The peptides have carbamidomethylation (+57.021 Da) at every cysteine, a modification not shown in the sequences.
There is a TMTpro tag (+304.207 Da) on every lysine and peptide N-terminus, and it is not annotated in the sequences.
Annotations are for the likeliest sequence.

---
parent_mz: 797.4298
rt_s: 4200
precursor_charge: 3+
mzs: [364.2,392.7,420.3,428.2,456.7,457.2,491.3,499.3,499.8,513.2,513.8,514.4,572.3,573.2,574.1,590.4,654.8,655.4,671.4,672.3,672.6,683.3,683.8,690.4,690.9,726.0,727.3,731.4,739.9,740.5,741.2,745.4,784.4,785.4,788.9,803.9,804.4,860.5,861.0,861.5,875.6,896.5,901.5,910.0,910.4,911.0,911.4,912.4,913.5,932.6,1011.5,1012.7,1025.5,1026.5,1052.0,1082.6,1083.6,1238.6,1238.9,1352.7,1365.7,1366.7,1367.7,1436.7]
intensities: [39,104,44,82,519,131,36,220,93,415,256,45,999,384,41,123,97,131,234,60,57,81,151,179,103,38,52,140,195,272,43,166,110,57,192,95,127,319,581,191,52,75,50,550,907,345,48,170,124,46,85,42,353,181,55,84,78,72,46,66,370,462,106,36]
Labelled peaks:
572.3 y5
671.4 y6 +V
1011.5 y9 +VQL
1082.6 y10 +A
1365.7 y13 +PAD
683.8 y13^2+
420.3 b1 +D
491.3 b2 +A
590.4 b3 +V
727.3 b4 +H
364.2 b4^2+
428.2 b6^2+ +GA
1025.5 b8 +GL
513.2 b8^2+
654.8 b11^2+ +PAD
690.4 b12^2+ +A
860.5 b15^2+ +VQL
910.4 b16^2+ +V
1052.0 b19^2+ +PGE
392.7 b5^2+ or y7^2+
456.7 b7^2+ or y8^2+
739.9 y14^2+ or b13^2+
784.4 y7 or b5
803.9 y16^2+ or b14^2+
912.4 y8 or b7
573.2 y5 13C
672.3 y6 13C
1026.5 b8 13C
Proposed sequence: DAVHGAGLPADAVQLVPGENR
Assignment confidence: firm
Also possible: -
Modifications: only the fixed ones
Elemental formula: C97[13C]7H169N29[15N]2O33
Theoretical neutral mass: 2389.2675 Da
Mass error: +0.0 ppm
Bonds covered: 11 of 20
Source protein: Gamma-glutamyl phosphate reductase (proA, A0A291Q8B3)
Position in protein: 175-195
Protein's organism: Streptomyces formicae
Measured neutral mass: 2389.268 Da
Residues whose order the peaks leave open: G5-A6, G7-L8, P9-D11, V13-L15, P17-E19, N20-R21

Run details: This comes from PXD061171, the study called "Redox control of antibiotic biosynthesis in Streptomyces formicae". The sample analysed here came from Streptomyces formicae. Recorded for this sample: material: whole-cell biomass; medium: SFM agar; time: 5 days growth. Peptides were produced with trypsin as the protease. Setup: Orbitrap Eclipse, CID. Fragments were measured at unit resolution, so match them within 0.5 m/z.